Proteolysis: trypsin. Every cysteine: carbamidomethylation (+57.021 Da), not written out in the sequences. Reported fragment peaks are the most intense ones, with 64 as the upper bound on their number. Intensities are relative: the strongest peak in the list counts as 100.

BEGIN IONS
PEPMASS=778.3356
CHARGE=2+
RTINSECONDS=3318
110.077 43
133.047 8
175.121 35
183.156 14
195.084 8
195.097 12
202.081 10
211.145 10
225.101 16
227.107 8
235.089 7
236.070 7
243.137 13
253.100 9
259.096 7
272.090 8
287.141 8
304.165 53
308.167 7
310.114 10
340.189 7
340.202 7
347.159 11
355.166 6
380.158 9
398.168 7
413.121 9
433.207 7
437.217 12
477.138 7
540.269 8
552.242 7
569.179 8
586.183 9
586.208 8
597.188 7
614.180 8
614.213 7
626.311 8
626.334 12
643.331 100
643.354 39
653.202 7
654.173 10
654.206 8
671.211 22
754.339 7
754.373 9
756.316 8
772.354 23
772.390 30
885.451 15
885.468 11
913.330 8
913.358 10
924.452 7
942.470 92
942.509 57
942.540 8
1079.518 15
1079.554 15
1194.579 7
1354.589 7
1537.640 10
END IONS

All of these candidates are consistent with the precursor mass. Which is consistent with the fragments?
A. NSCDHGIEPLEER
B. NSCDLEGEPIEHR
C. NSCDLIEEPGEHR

The answer is A. How many b and y ions match? 14 for A, 7 for B and 7 for C.

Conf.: 99%
Annotated peaks: 175.121 y1, 202.081 b2, 304.165 y2, 310.114 int(DHG), 340.189 int(IEP), 433.207 y3, 437.217 int(HGIE), 477.138 b4, 540.269 y9++, 626.311 y5-NH3, 643.331 y5, 653.202 b6-H2O, 654.206 b6-NH3, 671.211 b6, 754.373 y6-H2O, 772.390 y6, 885.468 y7, 913.358 b8, 1079.554 y9, 1194.579 y10, 1354.589 y11